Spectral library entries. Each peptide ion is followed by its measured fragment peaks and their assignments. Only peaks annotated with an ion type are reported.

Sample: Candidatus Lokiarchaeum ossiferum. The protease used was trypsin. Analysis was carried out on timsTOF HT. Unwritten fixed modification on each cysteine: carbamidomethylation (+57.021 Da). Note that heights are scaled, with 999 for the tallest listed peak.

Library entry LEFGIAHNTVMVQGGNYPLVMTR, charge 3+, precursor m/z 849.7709
m/z 310.21, rel_int 53, label int(PLV)
m/z 407.21, rel_int 297, label y3
m/z 440.25, rel_int 77, label y7 2+
m/z 506.27, rel_int 221, label y4
m/z 532.78, rel_int 115, label b10-H2O 2+
m/z 541.79, rel_int 141, label b10 2+
m/z 554.29, rel_int 66, label y10 2+
m/z 598.30, rel_int 54, label b11-H2O 2+
m/z 607.31, rel_int 317, label b11 2+
m/z 609.31, rel_int 60, label y11-H2O 2+
m/z 609.81, rel_int 109, label y11-NH3 2+
m/z 618.31, rel_int 255, label y11 2+
m/z 648.33, rel_int 105, label b12-NH3 2+
m/z 656.84, rel_int 154, label b12 2+
m/z 667.85, rel_int 139, label y12 2+
m/z 716.41, rel_int 999, label y6
m/z 720.87, rel_int 115, label b13 2+
m/z 724.85, rel_int 55, label y13-NH3 2+
m/z 733.37, rel_int 59, label y13 2+
m/z 749.38, rel_int 75, label b14 2+
m/z 750.38, rel_int 100, label b7-H2O
m/z 844.09, rel_int 135, label prec-NH3 3+
m/z 879.47, rel_int 90, label y7
m/z 907.93, rel_int 62, label b17-NH3 2+
m/z 916.45, rel_int 117, label b17 2+
m/z 983.49, rel_int 52, label b9
m/z 993.51, rel_int 98, label y8
m/z 1050.55, rel_int 185, label y9
m/z 1082.57, rel_int 294, label b10
m/z 1107.57, rel_int 558, label y10
m/z 1213.61, rel_int 191, label b11
m/z 1235.62, rel_int 85, label y11
m/z 1312.66, rel_int 97, label b12
m/z 1313.67, rel_int 116, label b12 13C
Match probability: 99%